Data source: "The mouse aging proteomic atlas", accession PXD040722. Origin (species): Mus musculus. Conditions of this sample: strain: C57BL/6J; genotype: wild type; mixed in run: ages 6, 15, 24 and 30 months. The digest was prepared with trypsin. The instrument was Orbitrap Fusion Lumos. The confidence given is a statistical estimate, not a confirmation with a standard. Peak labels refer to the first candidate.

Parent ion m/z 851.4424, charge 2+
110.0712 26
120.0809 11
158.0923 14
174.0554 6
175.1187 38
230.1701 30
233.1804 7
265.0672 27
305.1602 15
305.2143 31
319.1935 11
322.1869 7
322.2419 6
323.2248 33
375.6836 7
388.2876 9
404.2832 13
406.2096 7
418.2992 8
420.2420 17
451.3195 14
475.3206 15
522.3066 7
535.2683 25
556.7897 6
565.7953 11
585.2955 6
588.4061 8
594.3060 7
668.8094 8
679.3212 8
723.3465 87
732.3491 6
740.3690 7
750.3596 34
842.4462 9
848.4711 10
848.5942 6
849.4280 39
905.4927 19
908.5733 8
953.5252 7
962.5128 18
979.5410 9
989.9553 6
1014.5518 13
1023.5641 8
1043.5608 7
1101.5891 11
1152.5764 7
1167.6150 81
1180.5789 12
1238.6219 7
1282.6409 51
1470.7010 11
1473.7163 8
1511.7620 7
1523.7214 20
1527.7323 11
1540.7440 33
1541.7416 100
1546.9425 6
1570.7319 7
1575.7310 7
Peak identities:
- 175.1187: y1
- 322.1869: y2
- 522.3066: y4
- 740.3690: y5
- 1023.5641: y8
- 1167.6150: y10
- 1282.6409: y11
- 420.2420: b1
- 535.2683: b2
- 679.3212: b4
- 750.3596: b5
- 849.4280: b6
- 962.5128: b7
- 1180.5789: b8
- 158.0923: y1-NH3
- 305.1602: y2-NH3
- 406.2096: y3-NH3
- 723.3465: y5-NH3
- 732.3491: b5-H2O
- 120.0809: immonium F
- 305.2143: intact tag
Proposed sequence: [+304.2071]-DDGSAVIW[+31.9898]VTFR (0.90)
Mods: a TMTpro tag on the N-terminus and dioxidation on W8
Molecular formula: C70[13C]7H117N17[15N]2O24
Monoisotopic mass: 1700.8694 Da
Error: +0.5 ppm
Share of listed intensity explained: 47%
Organism: Mus musculus
Precursor neutral mass: 1700.870 Da
Residues the ladder does not order: G3-S4, V9-T10